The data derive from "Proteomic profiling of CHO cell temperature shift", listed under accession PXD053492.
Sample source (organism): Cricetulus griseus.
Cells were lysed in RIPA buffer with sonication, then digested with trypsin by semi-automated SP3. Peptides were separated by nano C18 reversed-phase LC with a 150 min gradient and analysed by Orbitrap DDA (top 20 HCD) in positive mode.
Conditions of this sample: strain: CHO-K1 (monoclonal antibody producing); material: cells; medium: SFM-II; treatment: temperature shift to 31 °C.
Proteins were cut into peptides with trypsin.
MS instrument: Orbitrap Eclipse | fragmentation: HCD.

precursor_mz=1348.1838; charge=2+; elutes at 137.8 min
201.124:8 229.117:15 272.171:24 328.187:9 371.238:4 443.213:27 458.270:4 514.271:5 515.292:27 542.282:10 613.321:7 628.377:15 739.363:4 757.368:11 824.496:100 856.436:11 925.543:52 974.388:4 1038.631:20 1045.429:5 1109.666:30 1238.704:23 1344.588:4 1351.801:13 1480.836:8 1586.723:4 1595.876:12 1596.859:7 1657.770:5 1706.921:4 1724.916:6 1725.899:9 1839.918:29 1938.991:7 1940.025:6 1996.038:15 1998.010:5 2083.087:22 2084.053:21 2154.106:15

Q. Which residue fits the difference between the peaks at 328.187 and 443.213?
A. The separation is 115.026, consistent with aspartate (D) at residue mass 115.027.

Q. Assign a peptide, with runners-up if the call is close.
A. DLVDVASGVDEDELEALTPVLGSVPR, very strong

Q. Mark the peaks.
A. 272.171 [y2], 371.238 [y3], 458.270 [y4], 515.292 [y5], 628.377 [y6], 824.496 [y8], 925.543 [y9], 1038.631 [y10], 1109.666 [y11], 1238.704 [y12], 1351.801 [y13], 1480.836 [y14], 1595.876 [y15], 1724.916 [y16], 1839.918 [y17], 1938.991 [y18], 1996.038 [y19], 2083.087 [y20], 2154.106 [y21], 229.117 [b2], 328.187 [b3], 443.213 [b4], 542.282 [b5], 613.321 [b6], 757.368 [b8], 856.436 [b9], 1344.588 [b13], 1586.723 [b15], 1657.770 [b16], 1706.921 [y16-H2O], 739.363 [b8-H2O], 201.124 [a2]

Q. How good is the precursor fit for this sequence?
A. Using the theoretical m/z of 1348.1873, one obtains an error of -2.6 ppm.

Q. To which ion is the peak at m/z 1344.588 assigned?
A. The peak at m/z 1344.588 comes from b13, that is, the first 13 residues (DLVDVASGVDEDE), charge 1+.

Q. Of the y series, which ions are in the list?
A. y2, y3, y4, y5, y6, y8, y9, y10, y11, y12, y13, y14, y15, y16, y17, y18, y19, y20 and y21.

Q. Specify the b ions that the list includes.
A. b2, b3, b4, b5, b6, b8, b9, b13, b15 and b16.